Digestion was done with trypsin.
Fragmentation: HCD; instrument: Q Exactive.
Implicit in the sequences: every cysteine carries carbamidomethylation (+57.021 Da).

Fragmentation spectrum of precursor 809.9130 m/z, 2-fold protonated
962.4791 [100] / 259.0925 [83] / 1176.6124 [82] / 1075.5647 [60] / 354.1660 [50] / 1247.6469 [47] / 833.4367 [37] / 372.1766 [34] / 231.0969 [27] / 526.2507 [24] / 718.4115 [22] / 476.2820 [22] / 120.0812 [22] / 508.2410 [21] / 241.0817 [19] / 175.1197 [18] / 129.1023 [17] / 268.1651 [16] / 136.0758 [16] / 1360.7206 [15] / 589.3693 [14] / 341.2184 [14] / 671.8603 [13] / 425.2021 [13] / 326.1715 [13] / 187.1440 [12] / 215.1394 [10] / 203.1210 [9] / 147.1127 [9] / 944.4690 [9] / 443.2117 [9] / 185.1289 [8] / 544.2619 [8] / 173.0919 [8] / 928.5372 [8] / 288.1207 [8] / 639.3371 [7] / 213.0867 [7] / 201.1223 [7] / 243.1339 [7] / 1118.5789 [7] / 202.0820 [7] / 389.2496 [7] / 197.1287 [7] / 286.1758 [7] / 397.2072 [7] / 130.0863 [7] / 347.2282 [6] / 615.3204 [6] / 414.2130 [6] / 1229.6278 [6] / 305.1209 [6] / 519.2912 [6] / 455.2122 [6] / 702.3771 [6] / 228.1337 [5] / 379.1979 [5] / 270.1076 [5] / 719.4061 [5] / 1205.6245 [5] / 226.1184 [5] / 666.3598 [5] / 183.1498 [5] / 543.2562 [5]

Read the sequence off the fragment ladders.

Precursor m/z 809.9130, charge 2+, neutral mass 1617.811 Da.

Series: y; read from: C-terminus; start: water plus a proton (19.018):
y1 175.1197: +156.1019 = R
y3 389.2496: +214.1299 = a mass that would fit L/I + T
y4 476.2820: +87.0324 = S
y5 589.3693: +113.0873 = L/I
y6 718.4115: +129.0422 = E
y7 833.4367: +115.0252 = D
y8 962.4791: +129.0424 = E
y9 1075.5647: +113.0856 = L/I
y10 1176.6124: +101.0477 = T
y11 1247.6469: +71.0345 = A
y12 1360.7206: +113.0737 = L/I
MH+ minus the last y ion: 258.10 = a gap consistent with E + E

The b ladder begins at 1.007 (a proton) and is read from the N-terminus:
b2 259.0925: +258.0852 = a gap consistent with E + E
b3 372.1766: +113.0841 = L/I
b4 443.2117: +71.0351 = A
b5 544.2619: +101.0502 = T

These steps get as far as [258.0852 Da]LATLEDELS[214.1299 Da]R, leaving the gaps open. Any L could be I.

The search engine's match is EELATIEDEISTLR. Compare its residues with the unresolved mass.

EE weighs 258.085, for the gap of 258.0852.
TL weighs 214.132, for the gap of 214.1299.
Its calculated mass is 1617.810 Da, and the precursor gives 1617.811.

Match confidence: almost certain, 99%
Annotation:
173.0919 internal AT
175.1197 y1
185.1289 internal LA
187.1440 internal TI-CO
197.1287 internal TI-H2O
201.1223 internal IS
215.1394 internal TI
231.0969 a2
241.0817 b2-H2O
243.1339 internal EL
259.0925 b2
268.1651 internal LAT-H2O
286.1758 internal LAT
354.1660 b3-H2O
372.1766 b3
389.2496 y3
425.2021 b4-H2O
443.2117 b4
476.2820 y4
526.2507 b5-H2O
544.2619 b5
589.3693 y5
615.3204 y11-H2O²⁺
639.3371 b6-H2O
671.8603 y12-H2O²⁺
718.4115 y6
833.4367 y7
944.4690 y8-H2O
962.4791 y8
1075.5647 y9
1176.6124 y10
1229.6278 y11-H2O
1247.6469 y11
1360.7206 y12